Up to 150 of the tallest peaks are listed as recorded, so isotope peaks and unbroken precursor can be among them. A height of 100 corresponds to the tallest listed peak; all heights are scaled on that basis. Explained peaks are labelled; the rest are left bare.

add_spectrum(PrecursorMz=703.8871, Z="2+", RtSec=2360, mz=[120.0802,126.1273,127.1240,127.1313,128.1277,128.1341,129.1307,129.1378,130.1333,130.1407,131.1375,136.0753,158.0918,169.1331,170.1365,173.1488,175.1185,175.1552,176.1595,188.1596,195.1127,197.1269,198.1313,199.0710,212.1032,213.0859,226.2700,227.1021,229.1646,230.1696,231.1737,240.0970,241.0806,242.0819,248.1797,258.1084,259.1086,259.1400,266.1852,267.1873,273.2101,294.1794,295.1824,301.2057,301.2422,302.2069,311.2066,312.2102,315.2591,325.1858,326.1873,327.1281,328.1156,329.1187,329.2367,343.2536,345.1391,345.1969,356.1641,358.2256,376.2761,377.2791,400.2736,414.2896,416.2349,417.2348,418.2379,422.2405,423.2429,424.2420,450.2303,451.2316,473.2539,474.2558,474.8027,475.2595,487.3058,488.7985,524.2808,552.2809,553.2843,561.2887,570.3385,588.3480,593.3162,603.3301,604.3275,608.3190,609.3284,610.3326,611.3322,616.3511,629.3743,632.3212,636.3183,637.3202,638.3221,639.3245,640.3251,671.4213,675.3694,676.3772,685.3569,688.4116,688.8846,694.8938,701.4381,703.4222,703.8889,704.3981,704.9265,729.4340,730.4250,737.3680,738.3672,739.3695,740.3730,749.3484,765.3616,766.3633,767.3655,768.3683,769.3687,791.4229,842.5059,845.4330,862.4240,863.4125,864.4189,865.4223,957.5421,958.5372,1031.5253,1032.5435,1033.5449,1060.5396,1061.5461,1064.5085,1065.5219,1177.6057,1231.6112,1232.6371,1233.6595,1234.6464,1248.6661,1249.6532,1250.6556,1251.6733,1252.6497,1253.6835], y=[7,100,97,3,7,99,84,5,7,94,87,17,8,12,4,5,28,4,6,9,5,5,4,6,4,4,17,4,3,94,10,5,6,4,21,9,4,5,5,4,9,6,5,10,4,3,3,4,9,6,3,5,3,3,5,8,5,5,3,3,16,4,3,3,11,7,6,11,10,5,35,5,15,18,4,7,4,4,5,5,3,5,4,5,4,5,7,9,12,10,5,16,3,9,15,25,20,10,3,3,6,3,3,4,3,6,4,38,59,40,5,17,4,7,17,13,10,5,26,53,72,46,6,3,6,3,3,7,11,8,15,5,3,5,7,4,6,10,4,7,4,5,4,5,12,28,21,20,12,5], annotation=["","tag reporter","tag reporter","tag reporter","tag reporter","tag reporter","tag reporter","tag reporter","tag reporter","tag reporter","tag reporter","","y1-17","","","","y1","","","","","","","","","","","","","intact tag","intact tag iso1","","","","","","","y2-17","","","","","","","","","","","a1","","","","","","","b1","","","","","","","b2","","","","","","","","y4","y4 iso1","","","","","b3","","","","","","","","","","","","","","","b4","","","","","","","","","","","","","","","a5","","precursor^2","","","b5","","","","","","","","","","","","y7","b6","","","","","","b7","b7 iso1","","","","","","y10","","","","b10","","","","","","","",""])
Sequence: [TMT6plex]-LGSEIIDSSTR
Confidence in the match: confident, 99%
Elemental formula: C56[13C]4H104N15[15N]O22
Explained intensity: 46%
Bond coverage: 8 of 10
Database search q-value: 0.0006
Source protein: Dual serine/threonine and tyrosine protein kinase (DSTYK, Q6XUX3)
Observed mass: 1405.760 Da

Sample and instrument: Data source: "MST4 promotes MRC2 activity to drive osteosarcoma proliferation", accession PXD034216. Origin (species): Homo sapiens. The sample: strain: SaOS-2; material: osteosarcoma cells; tmt mix: MST4 overexpression and empty vector control, three replicates each. The digest was prepared with trypsin. Instrument and fragmentation method: Orbitrap Fusion, HCD.